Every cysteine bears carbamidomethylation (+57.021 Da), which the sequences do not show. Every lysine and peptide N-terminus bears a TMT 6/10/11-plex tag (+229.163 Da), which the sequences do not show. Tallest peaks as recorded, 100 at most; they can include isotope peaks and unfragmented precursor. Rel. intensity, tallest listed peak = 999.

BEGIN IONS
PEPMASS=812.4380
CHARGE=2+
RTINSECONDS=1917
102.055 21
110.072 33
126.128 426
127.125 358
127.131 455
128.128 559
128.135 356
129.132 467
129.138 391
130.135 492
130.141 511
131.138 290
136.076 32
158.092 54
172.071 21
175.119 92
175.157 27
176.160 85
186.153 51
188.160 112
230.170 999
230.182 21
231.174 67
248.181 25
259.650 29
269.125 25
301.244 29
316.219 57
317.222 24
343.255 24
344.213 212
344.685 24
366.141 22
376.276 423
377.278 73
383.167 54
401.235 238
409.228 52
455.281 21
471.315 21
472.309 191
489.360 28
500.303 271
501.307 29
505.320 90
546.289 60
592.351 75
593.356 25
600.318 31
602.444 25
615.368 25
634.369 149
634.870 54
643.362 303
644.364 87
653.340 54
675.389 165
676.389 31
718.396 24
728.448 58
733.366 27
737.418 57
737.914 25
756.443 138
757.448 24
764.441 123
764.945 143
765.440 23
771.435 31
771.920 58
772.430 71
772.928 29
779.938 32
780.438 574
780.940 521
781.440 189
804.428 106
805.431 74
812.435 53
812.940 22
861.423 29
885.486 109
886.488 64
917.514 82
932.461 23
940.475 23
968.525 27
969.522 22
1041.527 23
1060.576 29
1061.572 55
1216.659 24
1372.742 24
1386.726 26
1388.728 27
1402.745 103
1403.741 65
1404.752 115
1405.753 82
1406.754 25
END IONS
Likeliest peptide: NGVE[+14.0157]IEM[+15.9949]SEK
ID confidence: probable, 90%
Mods: methylation on E4 and oxidation on M7
Monoisotopic mass: 1622.8591 Da
Error: +1.4 ppm
Intensity explained: 80%
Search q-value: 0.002
Source protein: Titin (Ttn, A2ASS6)
Observed mass: 1622.861 Da
Order not fixed by the main ion series: none
Assigned peaks:
230.170,tag ion
780.438,prec-CH4SO(2+)
128.128,tag reporter
780.940,prec-CH4SO(2+) M+1
130.141,tag reporter
130.135,tag reporter
129.132,tag reporter
127.131,tag reporter
126.128,tag reporter
376.276,y1
129.138,tag reporter
127.125,tag reporter
128.135,tag reporter
643.362,b4
131.138,tag reporter
500.303,b3
401.235,b2
344.213,b1
472.309,a3
781.440,prec-CH4SO(2+) M+2
675.389,y4-CH4SO
756.443,b5
885.486,b6
804.428,y5-CH4SO
505.320,y2
644.364,b4 M+1
917.514,y6-CH4SO
592.351,y3
805.431,y5-CH4SO M+1
377.278,y1 M+1
231.174,tag ion M+1
886.488,b6 M+1
728.448,a5
316.219,a1
812.435,prec(2+)
676.389,y4-CH4SO M+1
501.307,b3 M+1
1060.576,y7-CH4SO
968.525,b7-CH4SO
615.368,a4
593.356,y3 M+1
1216.659,y9-CH4SO
757.448,b5 M+1
317.222,a1 M+1
969.522,b7-CH4SO M+1
812.940,prec(2+) M+1
102.055,E immonium

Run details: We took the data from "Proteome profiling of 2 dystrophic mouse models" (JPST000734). The sample was taken from Mus musculus. Conditions of this sample: strain: C57BL/6 background; material: tibialis anterior muscle; health: mixed: healthy and Duchenne muscular dystrophy models; time: 16 weeks of age; multiplexed genotypes: wild type, mdx, mdx52 (3 mice each); fraction: IEF fraction 59. The peptides result from digestion with trypsin. These are HCD spectra acquired on Q Exactive.